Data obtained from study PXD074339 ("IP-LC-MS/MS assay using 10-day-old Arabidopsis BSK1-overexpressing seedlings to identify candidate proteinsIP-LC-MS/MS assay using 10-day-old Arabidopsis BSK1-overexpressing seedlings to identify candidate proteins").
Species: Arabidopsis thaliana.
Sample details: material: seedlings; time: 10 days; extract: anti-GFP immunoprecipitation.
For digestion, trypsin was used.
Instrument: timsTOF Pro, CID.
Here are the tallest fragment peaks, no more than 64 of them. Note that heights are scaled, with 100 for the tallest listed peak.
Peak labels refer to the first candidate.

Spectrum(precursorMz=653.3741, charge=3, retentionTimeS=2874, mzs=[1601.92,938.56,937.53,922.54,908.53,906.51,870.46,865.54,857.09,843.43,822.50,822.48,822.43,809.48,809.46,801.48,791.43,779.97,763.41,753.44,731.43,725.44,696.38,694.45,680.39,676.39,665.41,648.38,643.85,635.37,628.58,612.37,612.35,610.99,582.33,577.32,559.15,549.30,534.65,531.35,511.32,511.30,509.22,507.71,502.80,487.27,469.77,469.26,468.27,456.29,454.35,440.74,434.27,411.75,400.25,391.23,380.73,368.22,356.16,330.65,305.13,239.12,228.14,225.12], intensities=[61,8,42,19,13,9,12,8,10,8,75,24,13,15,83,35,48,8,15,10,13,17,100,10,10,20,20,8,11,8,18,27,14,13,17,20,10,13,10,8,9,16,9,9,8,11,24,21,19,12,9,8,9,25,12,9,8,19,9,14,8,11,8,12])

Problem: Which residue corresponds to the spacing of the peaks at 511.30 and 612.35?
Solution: The spacing of 101.05 matches threonine (T), whose residue mass is 101.05.

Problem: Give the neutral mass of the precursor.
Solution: Applying (m/z − 1.00728) × 3 yields 1957.100 Da.

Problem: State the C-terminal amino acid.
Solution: The residue is lysine (K).

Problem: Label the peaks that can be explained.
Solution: 511.30 = y4, 612.35 = y5 +T, 725.44 = y6 +L, 822.48 = y7 +P, 411.75 = y7^2+, 937.53 = y8 +D, 469.26 = y8^2+, 1601.92 = y14, 534.65 = y14^3+, 582.33 = b5, 696.38 = b6 +N, 809.46 = b7 +L, 922.54 = b8 +L, 906.51 = b16^2+, 680.39 = y12-NH3^2+, 791.43 = b7-H2O, 502.80 = b9-NH3^2+, 577.32 = internal PLTHQ, 665.41 = internal PQNLLV

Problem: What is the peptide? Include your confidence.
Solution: DLKPQNLLVDPLTHQVK
Chance of being right: 99%